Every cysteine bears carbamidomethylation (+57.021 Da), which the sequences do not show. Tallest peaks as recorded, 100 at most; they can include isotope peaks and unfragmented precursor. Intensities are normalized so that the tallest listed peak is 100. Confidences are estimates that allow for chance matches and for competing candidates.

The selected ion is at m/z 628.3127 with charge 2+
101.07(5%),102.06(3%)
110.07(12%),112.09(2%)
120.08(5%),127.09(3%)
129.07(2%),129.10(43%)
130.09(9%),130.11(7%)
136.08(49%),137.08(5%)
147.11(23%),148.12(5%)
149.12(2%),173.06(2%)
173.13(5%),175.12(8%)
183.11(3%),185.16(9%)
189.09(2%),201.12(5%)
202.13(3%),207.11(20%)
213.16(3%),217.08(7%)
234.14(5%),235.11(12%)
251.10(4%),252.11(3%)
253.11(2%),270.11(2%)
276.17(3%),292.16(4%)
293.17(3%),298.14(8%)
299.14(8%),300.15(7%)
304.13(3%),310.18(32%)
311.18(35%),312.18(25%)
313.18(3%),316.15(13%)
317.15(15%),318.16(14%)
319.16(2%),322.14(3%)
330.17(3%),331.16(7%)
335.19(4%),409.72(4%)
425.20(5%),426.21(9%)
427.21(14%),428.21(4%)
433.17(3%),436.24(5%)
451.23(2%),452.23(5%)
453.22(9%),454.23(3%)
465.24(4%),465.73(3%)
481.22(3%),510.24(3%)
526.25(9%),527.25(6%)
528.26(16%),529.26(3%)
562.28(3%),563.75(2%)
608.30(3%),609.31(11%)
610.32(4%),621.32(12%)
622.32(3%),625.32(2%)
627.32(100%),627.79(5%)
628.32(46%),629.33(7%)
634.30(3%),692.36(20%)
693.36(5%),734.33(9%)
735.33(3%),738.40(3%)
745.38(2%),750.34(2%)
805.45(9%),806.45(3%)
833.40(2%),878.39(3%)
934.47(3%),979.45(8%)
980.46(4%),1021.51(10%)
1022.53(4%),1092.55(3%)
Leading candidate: YASEIAGQTTSK (confidence 99%)
PTMs: none
Formula: C53H86N14O21
Calculated mass: 1254.6092 Da
Precursor error: +1.3 ppm
Explained intensity: 32%
Bonds covered: 10 of 11
Source protein: Short/branched chain specific acyl-CoA dehydrogenase, mitochondrial (ACADSB, P45954)
Protein positions: 373-384
Order not fixed by the main ion series: G7-Q8
Matched peaks:
101.07  Imm-Q
102.06  Imm-E
129.10  y(1)-H2O
130.09  y(1)-NH3
130.11  y(1)-H2O+i
136.08  Imm-Y
137.08  Imm-Y+i
147.11  y(1)
148.12  y(1)+i
207.11  a(2)
234.14  y(2)
235.11  b(2)
304.13  b(3)-H2O
322.14  b(3)
330.17  int. SEI
331.16  int. QTT
335.19  y(3)
433.17  b(4)-H2O
436.24  y(4)
621.32  y(6)
622.32  y(6)+i
692.36  y(7)
693.36  y(7)+i
805.45  y(8)
806.45  y(8)+i
934.47  y(9)
1021.51  y(10)
1092.55  y(11)

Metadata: Taxonomy: Homo sapiens. Recorded for this sample: material: liver tissue; method: LC-MS/MS, Q Exactive HF. The spectra were recorded with HCD fragmentation.